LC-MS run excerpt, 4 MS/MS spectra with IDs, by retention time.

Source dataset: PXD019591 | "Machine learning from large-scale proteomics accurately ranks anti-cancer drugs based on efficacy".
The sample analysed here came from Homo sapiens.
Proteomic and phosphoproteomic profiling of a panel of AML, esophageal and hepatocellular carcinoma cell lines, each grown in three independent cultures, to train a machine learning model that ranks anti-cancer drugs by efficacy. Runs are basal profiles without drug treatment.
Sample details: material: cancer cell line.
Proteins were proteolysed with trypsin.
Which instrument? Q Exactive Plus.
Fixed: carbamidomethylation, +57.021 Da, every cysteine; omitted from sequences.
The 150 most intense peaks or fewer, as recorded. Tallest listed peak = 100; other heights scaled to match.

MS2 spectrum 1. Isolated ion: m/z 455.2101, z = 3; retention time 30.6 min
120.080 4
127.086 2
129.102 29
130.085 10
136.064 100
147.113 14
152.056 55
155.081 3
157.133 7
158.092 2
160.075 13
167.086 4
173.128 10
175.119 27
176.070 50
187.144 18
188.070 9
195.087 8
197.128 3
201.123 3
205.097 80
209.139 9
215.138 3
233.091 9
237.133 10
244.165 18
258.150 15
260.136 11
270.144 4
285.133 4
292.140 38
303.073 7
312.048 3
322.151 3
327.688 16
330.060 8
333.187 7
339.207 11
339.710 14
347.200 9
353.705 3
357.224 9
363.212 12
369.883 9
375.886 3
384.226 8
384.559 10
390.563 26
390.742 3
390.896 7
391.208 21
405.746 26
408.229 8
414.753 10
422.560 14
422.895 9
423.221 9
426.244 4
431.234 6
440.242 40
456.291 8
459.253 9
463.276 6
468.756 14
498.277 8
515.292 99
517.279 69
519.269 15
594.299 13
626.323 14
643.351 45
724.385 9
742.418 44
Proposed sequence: S(ph)YPGHVQPATAR, probability 0.90; alternatively SY(ph)PGHVQPATAR, probability 0.10
Mods: phosphorylation on S1; Monoisotopic mass: 1362.6082 Da; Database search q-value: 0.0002; Protein's organism: Homo sapiens; Observed mass: 1362.608 Da
Marked peaks (top candidate): y1-NH3 158.092, y1 175.119, b2-H3PO4 233.091, y5++ 258.150, int(PAT) 270.144, int(PGH) 292.140, a2 303.073, y3 347.200, int(PGHV) 391.208, y8-H2O++ 431.234, y8++ 440.242, y9++ 468.756, y5 515.292, y10++ 517.279, int(PGHVQ) 519.269, y6-NH3 626.323, y6 643.351, y7 742.418

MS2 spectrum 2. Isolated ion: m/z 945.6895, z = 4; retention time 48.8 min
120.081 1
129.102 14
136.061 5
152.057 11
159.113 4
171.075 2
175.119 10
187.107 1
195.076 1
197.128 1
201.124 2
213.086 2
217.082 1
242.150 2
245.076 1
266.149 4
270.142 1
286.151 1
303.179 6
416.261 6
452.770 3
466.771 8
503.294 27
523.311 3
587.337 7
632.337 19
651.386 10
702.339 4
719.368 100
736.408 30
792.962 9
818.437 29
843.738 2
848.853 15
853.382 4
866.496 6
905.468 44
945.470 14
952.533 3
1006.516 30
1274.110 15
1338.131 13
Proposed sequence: KTQQLHPVLQKPSVFGNDS(ph)DDDDETSVSESLQR, probability 0.98
Mods: phosphorylation on S19; Monoisotopic mass: 3778.7323 Da; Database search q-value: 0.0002; Protein's organism: Homo sapiens; Observed mass: 3778.729 Da
Marked peaks: immonium F 120.081, int(SV-CO) 159.113, y1 175.119, int(SV) 187.107, int(PV) 197.128, int(SL) 201.124, int(SE) 217.082, int(QL) 242.150, int(DE) 245.076, y2-NH3 286.151, y2 303.179, y3 416.261, b8++ 466.771, y4 503.294, b9++ 523.311, b10++ 587.337, y5 632.337, b11++ 651.386, y6-NH3 702.339, y6 719.368, b6 736.408, b14++ 792.962, y7 818.437, b15++ 866.496, y8 905.468, y9 1006.516, b23-H3PO4++ 1274.110

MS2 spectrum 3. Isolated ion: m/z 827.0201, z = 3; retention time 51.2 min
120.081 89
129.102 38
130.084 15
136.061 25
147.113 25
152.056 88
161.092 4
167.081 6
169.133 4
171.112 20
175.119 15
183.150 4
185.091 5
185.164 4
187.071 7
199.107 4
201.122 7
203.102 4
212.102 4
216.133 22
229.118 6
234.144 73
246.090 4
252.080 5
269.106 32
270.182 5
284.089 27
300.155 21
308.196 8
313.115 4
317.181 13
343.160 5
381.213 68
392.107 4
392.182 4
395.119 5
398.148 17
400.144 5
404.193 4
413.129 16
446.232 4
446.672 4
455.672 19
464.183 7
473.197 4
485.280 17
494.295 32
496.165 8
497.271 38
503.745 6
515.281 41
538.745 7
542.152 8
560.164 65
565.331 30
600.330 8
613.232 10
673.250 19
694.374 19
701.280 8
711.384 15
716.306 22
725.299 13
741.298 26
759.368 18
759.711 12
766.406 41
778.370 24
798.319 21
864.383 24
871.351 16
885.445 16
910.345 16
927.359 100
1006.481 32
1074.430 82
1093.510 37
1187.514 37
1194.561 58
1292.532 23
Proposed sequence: MHETNQGEFITSDS(ph)QEALFSK, probability 0.99
Mods: phosphorylation on S14; Monoisotopic mass: 2478.0410 Da; Protein's organism: Homo sapiens; Observed mass: 2478.038 Da
Marked peaks: immonium F 120.081, y1-H2O 129.102, y1-NH3 130.084, y1 147.113, int(GE) 187.071, y2-H2O 216.133, y2 234.144, b2 269.106, y3 381.213, b3 398.148, y8-H3PO4++ 446.232, b8-NH3++ 455.672, b8++ 464.183, int(ETNQ) 473.197, y4 494.295, y9-H3PO4++ 503.745, y5 565.331, b5 613.232, y6 694.374, b6 741.298, b7 798.319, b8-NH3 910.345, b8 927.359, y9-H3PO4 1006.481, b9 1074.430, y10-H3PO4 1093.510, b10 1187.514, y11-H3PO4 1194.561, y11 1292.532

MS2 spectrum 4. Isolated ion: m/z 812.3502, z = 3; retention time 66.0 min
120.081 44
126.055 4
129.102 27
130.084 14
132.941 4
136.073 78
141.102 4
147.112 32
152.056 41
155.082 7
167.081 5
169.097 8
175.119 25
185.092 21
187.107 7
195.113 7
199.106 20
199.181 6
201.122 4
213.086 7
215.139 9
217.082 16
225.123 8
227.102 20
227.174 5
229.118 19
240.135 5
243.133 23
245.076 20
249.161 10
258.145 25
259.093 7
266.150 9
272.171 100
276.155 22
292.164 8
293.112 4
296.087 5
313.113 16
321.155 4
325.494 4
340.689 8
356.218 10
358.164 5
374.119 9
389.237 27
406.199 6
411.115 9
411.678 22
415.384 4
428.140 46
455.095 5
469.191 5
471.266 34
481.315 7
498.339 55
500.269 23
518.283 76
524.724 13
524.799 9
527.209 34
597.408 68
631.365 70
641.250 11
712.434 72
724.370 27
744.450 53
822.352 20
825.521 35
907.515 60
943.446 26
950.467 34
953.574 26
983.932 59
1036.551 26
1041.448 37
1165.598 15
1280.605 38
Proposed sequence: S(ph)NEDVNSSELDEEYLIELEK, probability 0.95
Mods: phosphorylation on S1; Monoisotopic mass: 2434.0312 Da; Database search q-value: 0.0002; Protein's organism: Homo sapiens; Observed mass: 2434.029 Da
Marked peaks: y1-H2O 129.102, y1-NH3 130.084, immonium Y 136.073, y1 147.112, y2-H2O 258.145, y2 276.155, b3-H3PO4 313.113, int(LIE) 356.218, int(DEE) 374.119, y3 389.237, int(EYL) 406.199, b4-H3PO4 428.140, y4-H2O 500.269, y4 518.283, b5-H3PO4 527.209, y5 631.365, b6-H3PO4 641.250, y6 744.450, y7 907.515, y8 1036.551, y9 1165.598, y10 1280.605